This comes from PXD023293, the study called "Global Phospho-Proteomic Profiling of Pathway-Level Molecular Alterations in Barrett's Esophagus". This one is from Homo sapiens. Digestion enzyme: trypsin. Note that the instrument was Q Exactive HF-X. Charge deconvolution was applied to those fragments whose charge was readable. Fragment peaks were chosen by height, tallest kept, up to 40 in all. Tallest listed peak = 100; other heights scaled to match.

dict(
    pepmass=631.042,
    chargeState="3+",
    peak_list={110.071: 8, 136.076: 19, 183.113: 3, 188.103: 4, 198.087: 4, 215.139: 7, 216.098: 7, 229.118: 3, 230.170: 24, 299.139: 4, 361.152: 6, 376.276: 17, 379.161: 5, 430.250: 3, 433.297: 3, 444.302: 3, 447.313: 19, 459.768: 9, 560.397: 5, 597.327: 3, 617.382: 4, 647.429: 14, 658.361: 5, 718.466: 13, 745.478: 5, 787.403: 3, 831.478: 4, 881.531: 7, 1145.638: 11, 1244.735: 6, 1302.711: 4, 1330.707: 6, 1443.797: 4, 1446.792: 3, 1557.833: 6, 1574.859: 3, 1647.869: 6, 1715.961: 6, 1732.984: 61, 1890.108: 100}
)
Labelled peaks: {"y1": 376.276, "y2": 447.313, "y7++": 617.382, "b2": 430.250, "b4": 658.361, "b5": 787.403, "tag ion": 230.170}
Call: (+229.16)-AELDEVNK(+229.16)SAK(+229.16) 90%
Modifications: a TMT 6/10/11-plex tag on the N-terminus, a TMT 6/10/11-plex tag on K8 and a TMT 6/10/11-plex tag on K11 | Theoretical neutral mass: 1890.1031 Da | Share of listed intensity explained: 18% | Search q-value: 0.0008 | Source protein: Lamin-B2 (LMNB2, Q03252) | Species: Homo sapiens | Precursor neutral mass: 1890.104 Da | Residues the ladder does not order: A1-E2, L3-D4, V6-S9